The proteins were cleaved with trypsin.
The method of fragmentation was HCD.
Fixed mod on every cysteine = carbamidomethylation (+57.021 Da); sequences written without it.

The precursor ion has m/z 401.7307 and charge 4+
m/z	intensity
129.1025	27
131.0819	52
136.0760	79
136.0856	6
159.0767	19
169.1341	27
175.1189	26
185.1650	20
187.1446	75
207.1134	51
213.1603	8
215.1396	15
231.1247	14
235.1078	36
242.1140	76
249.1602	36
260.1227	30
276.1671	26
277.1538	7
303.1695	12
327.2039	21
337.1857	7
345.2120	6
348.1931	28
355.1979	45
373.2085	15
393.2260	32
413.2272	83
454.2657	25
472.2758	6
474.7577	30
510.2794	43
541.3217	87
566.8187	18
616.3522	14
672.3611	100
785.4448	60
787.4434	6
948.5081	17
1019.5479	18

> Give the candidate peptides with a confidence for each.
1. SATIVIAYLMKHTR | high, 99%

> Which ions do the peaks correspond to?
175.1189	y(1)
276.1671	y(2)
413.2272	y(3)
207.1134	y(3)++
541.3217	y(4)
672.3611	y(5)
785.4448	y(6)
393.2260	y(6)++
948.5081	y(7)
474.7577	y(7)++
1019.5479	y(8)
510.2794	y(8)++
566.8187	y(9)++
616.3522	y(10)++
159.0767	b(2)
260.1227	b(3)
373.2085	b(4)
472.2758	b(5)
242.1140	b(3)-H2O
355.1979	b(4)-H2O
454.2657	b(5)-H2O
131.0819	a(2)
345.2120	a(4)
185.1650	int IV-CO
187.1446	int TI-CO
213.1603	int IV
215.1396	int TI
235.1078	int AY
249.1602	int YL-CO
277.1538	int YL
348.1931	int IAY
136.0760	Y immonium

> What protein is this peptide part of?
Dual specificity protein phosphatase 10 (DUSP10, Q9Y6W6), residues 415 to 428.